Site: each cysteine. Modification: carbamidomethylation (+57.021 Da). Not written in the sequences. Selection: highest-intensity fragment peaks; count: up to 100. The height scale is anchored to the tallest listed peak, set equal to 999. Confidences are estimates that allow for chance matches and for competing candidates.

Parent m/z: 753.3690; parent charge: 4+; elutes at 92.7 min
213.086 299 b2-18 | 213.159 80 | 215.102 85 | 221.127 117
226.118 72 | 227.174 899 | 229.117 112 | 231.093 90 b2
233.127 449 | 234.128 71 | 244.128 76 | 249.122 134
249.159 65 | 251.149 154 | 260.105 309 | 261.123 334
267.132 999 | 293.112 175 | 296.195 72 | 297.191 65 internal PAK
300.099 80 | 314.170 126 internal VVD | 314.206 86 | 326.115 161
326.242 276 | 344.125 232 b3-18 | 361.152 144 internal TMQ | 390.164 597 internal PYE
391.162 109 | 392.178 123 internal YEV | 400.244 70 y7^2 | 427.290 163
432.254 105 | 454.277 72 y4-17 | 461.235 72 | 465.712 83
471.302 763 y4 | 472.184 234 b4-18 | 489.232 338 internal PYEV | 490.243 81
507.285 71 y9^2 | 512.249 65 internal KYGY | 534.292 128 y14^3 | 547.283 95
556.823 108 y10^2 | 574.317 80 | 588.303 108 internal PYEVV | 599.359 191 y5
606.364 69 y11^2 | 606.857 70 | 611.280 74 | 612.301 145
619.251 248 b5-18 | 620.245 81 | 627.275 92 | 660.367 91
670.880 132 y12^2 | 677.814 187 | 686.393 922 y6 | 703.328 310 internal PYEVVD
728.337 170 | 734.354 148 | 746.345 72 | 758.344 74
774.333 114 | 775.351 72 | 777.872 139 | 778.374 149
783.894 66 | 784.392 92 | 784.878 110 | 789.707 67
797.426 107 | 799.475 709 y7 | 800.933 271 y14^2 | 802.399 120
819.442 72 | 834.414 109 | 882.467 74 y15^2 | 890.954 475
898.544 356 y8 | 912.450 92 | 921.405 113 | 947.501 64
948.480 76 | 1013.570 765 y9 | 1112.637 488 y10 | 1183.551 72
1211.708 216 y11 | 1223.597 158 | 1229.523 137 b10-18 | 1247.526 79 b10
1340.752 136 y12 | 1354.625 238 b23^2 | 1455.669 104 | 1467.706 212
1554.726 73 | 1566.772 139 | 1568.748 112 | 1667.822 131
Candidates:
- ETMQFFDKYGYPYEVVDVLSQPAKR	0.99
Modifications: none | Error: -3.8 ppm | Bonds covered: 13 of 24 | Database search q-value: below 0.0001 | Protein: Glutaredoxin (grxD, A0A0K2GHQ0) | Organism: Nitrospira moscoviensis | Precursor neutral mass: 3009.447 Da

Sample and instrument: The biological material was derived from Nitrospira moscoviensis. Experimental condition: run type: fraction series; strain: M-1; genome: NZ_CP011801.1; material: cells; medium: NOB mineral salts medium with nitrite; setting: membrane bioreactor, steady state; extract: soluble protein fraction, high pH reversed-phase fractionated; fraction: high pH fraction 6. The protease here was trypsin. The instrument in this experiment was Q Exactive.